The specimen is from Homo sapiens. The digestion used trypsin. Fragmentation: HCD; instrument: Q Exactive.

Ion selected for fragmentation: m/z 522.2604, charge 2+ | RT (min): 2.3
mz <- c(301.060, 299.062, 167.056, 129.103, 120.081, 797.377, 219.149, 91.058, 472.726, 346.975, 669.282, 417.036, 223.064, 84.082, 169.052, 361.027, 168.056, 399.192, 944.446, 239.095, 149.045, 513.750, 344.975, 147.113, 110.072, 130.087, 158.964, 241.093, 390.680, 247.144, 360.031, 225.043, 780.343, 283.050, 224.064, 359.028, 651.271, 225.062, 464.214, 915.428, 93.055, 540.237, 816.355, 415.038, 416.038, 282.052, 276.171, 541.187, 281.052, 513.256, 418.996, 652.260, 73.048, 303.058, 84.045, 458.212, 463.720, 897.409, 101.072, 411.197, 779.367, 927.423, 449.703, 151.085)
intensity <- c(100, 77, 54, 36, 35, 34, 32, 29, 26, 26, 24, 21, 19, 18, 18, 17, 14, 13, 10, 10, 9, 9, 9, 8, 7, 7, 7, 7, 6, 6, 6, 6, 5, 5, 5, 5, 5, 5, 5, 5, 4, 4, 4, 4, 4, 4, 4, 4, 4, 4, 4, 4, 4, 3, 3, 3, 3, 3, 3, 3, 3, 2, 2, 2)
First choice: VFKEENQK and a sodium ion in place of a proton (+21.982 Da), position not fixed by the fragments
Estimated probability: 0.90
From protein: Bcl-2-associated transcription factor 1 (BCLAF1, Q9NYF8)
Position in protein: 674-681
Species: Homo sapiens
Assignments:
- 84.045: imm E-H2O
- 84.082: imm K-NH3
- 101.072: imm Q
- 120.081: imm F
- 129.103: y1-H2O
- 130.087: y1-NH3
- 147.113: y1
- 219.149: a2
- 247.144: b2
- 390.680: y6-NH3^2
- 399.192: y6^2
- 463.720: y7-H2O^2
- 464.214: y7-NH3^2
- 472.726: y7^2
- 513.256: p-H2O^2
- 513.750: p-NH3^2
- 540.237: y4
- 651.271: y5-H2O
- 652.260: y5-NH3
- 669.282: y5
- 779.367: y6-H2O
- 780.343: y6-NH3
- 797.377: y6
- 897.409: b7
- 927.423: y7-NH3
- 944.446: y7